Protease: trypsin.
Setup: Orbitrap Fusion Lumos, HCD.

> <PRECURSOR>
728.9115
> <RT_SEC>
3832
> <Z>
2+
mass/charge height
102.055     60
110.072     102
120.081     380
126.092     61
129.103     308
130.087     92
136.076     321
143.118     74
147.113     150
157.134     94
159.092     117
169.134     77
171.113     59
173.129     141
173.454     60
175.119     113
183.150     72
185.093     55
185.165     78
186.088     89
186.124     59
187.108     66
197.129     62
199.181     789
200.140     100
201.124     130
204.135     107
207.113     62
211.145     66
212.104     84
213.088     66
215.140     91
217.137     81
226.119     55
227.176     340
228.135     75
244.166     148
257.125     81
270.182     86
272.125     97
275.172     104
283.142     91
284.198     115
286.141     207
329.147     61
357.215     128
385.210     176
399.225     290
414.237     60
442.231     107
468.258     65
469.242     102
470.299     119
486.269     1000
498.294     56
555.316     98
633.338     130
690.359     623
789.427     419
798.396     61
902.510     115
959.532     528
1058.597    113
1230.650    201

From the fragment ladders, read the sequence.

For the precursor at m/z 728.9115 in charge state 2+, the neutral mass is 1455.808 Da.

Series: y; read from: C-terminus; start: water plus a proton (19.018):
y1 147.113: +128.095 = K
y2 204.135: +57.022 = G
y3 275.172: +71.037 = A
y5 486.269: +211.097 = possibly N + P
y6 633.338: +147.069 = F
y7 690.359: +57.021 = G
y8 789.427: +99.068 = V
y9 902.510: +113.083 = L/I
y10 959.532: +57.022 = G
y11 1058.597: +99.065 = V
y13 1230.650: +172.053 = possibly D + G
Intact peptide (MH+) less the final y ion: 226.17 = maybe L/I + L/I

b series, read from the N-terminus, beginning at a proton (1.007):
b2 227.176: +226.169 = maybe L/I + L/I
b3 284.198: +57.022 = G
b4 399.225: +115.027 = D
b5 498.294: +99.069 = V
b6 555.316: +57.022 = G

Reading, N- to C-terminus: <226.169>GDVGLVGF<211.097>AGK (unresolved stretches are given as masses). Leu and Ile weigh the same, so both are written L.

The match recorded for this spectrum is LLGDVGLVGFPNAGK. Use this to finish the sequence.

226.169: LL, 226.168 by calculation
211.097: PN, 211.096 by calculation
Its calculated mass is 1455.809 Da, and the precursor gives 1455.808.

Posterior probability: 0.99
Ion assignments: imm. F 120.081, y1-H2O 129.103, y1-NH3 130.087, LG-CO internal 143.118, y1 147.113, LG internal 171.113, NA internal 186.088, y2-H2O 186.124, y2-NH3 187.108, a2 199.181, y2 204.135, PN internal 212.104, b2 227.176, VGL internal 270.182, GDV internal 272.125, y3 275.172, PNA internal 283.142, b3 284.198, LGD internal 286.141, GDVG internal 329.147, LGDV internal 385.210, b4 399.225, y5-NH3 469.242, a5 470.299, y5 486.269, b5 498.294, b6 555.316, y6 633.338, y7 690.359, y8 789.427, y9 902.510, y10 959.532, y11 1058.597, y13 1230.650